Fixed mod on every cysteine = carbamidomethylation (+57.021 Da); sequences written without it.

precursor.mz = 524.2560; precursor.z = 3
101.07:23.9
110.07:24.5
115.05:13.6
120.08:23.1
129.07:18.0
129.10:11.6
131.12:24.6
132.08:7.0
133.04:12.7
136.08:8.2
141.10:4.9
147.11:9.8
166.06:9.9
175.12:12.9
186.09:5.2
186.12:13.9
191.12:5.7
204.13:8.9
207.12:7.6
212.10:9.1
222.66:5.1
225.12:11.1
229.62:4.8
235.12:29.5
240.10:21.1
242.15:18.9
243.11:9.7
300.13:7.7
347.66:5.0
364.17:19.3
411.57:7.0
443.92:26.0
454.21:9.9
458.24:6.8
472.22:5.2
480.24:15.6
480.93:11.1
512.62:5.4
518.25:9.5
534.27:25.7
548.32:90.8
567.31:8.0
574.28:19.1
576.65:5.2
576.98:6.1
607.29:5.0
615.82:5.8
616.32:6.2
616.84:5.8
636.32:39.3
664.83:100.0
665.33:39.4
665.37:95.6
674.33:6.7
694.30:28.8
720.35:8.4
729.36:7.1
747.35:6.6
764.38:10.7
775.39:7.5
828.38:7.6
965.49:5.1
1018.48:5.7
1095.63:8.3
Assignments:
- 101.07: Q immonium
- 115.05: b2
- 129.10: y1-H2O
- 133.04: C(cam) immonium
- 147.11: y1
- 186.12: y2-H2O
- 204.13: y2
- 243.11: b3
- 300.13: b4
- 347.66: y6(2+)
- 364.17: y3
- 518.25: precursor-H2O(3+)
- 534.27: y5
- 636.32: y11(2+)
- 664.83: y12(2+)
- 694.30: y6
- 720.35: y13-NH3(2+)
- 747.35: b8-NH3
- 764.38: b8
- 1018.48: y9
Peptide call: GGQGPRPNICGICGK, 99%
Chemical formula: C63H107N23O20S2; Matched intensity: 36%; Protein: Zinc finger protein 768 (ZNF768, Q9H5H4)

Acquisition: Organism of origin: Homo sapiens. The proteins were cleaved with trypsin. Fragmentation mode: HCD.